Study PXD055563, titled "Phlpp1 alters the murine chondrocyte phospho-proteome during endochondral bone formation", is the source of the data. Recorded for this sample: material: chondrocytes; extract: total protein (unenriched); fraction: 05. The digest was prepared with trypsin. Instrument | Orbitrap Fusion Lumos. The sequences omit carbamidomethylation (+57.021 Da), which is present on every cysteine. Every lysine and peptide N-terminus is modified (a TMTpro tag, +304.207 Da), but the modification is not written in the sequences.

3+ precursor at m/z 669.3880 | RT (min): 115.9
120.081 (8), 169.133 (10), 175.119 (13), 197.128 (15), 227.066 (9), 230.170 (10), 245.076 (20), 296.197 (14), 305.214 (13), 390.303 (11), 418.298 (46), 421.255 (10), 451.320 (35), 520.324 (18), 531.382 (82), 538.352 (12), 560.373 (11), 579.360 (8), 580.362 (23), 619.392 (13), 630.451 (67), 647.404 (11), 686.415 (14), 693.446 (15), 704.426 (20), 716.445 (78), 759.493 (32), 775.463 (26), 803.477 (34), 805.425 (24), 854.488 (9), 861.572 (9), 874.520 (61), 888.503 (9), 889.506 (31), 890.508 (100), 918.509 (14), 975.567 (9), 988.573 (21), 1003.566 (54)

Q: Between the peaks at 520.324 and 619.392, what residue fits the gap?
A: The separation is 99.068, consistent with valine (V) at residue mass 99.068.

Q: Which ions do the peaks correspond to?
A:
immonium F	120.081
int(PV-CO)	169.133
y1+	175.119
int(PV)	197.128
int(ED-H2O)	227.066
int(ED)	245.076
int(PVV)	296.197
cleaved tag	305.214
a1+	390.303
b1+	418.298
y3+	421.255
y4+	520.324
b2+	531.382
y5+	619.392
b3+	630.451
y6+	716.445
b4+	759.493
y7+	803.477
b5+	874.520
y8+	890.508
a6+	975.567
b6+	1003.566

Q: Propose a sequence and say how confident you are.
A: ILVEDELSSPVVVFR
ID confidence: almost certain
Probable second peptide in the scan: AALSGANVLTLIEK (3+), giving y1+ 451.320, b3+ 560.373, y2+ 580.362, b4+ 647.404, y3+ 693.446, b5+ 704.426, b6+ 775.463, b7+ 889.506, b8+ 988.573